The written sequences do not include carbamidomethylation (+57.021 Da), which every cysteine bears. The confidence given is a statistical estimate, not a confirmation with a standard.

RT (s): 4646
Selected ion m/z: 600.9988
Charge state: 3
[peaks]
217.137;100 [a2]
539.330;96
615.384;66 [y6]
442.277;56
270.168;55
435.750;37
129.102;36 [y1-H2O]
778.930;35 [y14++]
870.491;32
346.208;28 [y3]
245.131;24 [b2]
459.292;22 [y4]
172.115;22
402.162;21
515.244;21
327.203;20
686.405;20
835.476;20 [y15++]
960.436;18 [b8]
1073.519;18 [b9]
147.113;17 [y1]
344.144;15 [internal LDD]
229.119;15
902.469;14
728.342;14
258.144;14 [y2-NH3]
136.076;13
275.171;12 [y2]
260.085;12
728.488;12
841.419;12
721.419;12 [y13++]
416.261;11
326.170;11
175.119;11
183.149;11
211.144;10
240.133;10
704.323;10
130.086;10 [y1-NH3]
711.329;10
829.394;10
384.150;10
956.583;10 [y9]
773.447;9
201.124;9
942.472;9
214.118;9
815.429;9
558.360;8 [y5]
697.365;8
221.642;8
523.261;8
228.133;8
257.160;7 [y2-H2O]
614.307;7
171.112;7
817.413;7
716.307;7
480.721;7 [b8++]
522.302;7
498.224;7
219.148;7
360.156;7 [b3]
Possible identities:
#1 MLDDLEKDLIGVIAQK: 99%
PTMs: none; Chemical formula: C79H137N19O26S; Theoretical neutral mass: 1799.9703 Da; Precursor error: +2.4 ppm; Bond coverage: 12 of 15; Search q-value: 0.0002; Source protein: KASH domain-containing protein (PSYICH_LOCUS12718, A0A9P0D983); Observed mass: 1799.975 Da

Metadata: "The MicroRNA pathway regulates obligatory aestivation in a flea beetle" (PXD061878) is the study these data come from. organism=Psylliodes chrysocephalus. The sample: material: whole body, adult females (pool of 4). Peptides were generated by digestion with trypsin. Mass spectrometer: Q Exactive. Fragmentation method: HCD.